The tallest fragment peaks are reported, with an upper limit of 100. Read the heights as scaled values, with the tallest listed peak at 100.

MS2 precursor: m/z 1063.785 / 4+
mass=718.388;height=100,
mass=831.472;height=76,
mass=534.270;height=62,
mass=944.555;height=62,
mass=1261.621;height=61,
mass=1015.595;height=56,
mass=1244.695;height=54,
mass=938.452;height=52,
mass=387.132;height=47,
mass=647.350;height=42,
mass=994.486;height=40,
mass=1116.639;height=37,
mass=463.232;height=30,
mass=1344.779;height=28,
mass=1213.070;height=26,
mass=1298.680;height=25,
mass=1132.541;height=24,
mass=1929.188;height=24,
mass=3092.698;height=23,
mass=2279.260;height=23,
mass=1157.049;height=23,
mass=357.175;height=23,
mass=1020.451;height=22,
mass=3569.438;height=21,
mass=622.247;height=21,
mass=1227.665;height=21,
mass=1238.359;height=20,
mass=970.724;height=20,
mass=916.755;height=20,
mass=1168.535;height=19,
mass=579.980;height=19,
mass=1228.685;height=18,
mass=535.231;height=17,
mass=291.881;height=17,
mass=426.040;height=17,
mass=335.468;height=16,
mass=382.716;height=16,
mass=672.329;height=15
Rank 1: ATTTYGLKPHDIFEANDLFENGNMTQVQTALLALANMAK, probability 0.90
Explained intensity: 51%
Protein's organism: Sparus aurata
Peaks accounted for:
  357.18 b4-H2O
  463.23 y4
  534.27 y5
  647.35 y6
  718.39 y7
  831.47 y8
  944.56 y9
  994.49 b18^2+
  1015.60 y10
  1116.64 y11
  1132.54 b20^2+
  1227.67 y12-NH3
  1244.70 y12

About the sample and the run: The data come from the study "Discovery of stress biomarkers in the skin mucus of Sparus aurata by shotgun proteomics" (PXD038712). Biological source: Sparus aurata. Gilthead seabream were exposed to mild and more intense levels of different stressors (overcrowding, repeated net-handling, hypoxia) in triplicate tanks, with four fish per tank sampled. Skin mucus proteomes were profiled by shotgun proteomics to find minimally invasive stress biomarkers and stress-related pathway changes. Recorded for this sample: material: skin mucus; treatment: hypoxia. The digest was prepared with trypsin. Instrument of acquisition: Q Exactive.